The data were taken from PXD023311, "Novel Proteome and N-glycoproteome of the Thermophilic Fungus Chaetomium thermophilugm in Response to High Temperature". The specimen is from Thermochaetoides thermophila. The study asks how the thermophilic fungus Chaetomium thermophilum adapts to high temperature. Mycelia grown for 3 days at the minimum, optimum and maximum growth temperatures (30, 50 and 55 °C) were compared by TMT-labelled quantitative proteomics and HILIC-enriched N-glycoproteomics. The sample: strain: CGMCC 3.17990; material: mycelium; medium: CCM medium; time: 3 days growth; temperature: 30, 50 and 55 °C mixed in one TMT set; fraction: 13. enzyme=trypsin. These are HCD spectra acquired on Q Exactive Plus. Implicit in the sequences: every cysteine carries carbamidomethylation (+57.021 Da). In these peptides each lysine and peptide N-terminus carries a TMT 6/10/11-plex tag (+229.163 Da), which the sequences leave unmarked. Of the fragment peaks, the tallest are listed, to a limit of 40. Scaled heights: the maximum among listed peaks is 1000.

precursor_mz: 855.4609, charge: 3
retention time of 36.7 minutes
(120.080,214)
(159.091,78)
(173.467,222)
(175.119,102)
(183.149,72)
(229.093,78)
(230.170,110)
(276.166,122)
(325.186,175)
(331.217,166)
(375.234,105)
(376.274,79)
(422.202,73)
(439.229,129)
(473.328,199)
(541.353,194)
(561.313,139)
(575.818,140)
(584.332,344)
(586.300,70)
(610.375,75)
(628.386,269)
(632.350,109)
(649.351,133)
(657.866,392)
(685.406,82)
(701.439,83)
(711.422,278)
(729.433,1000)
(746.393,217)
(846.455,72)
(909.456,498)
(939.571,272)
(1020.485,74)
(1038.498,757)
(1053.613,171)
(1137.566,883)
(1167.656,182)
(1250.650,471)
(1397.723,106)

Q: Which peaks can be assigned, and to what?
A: y1 +R = 175.119, y2 +T = 276.166, y3 +V = 375.234, y4 +W = 561.313, y5 +A = 632.350, y6 +N = 746.393, y7 +Y = 909.456, y8 +E = 1038.498, y9 +V = 1137.566, y10 +L = 1250.650, y11 +F = 1397.723, b1 +T = 331.217, b3 +PL = 541.353, b4 +S = 628.386, b5 +T = 729.433, b7 +PL = 939.571, b8 +N = 1053.613, b9 +N = 1167.656, y8-H2O = 1020.485, b4-H2O = 610.375, b5-H2O = 711.422, a5 = 701.439, internal NN = 229.093, internal PLN = 325.186, internal PLNN = 439.229, internal PLNNF = 586.300, F immonium = 120.080, W immonium = 159.091, cleaved tag = 230.170

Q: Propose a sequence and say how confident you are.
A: {"TPLSTPLNNFLVEYNAWVTR": "very strong, 99%"}

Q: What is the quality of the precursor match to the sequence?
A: The m/z calculates to 855.4619, so the error is -1.1 ppm.

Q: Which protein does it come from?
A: Methyltransferase domain-containing protein (CTHT_0068510, G0SH32, Chaetomium thermophilum), residues 520 to 539.

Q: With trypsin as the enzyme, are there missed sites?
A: The peptide contains none.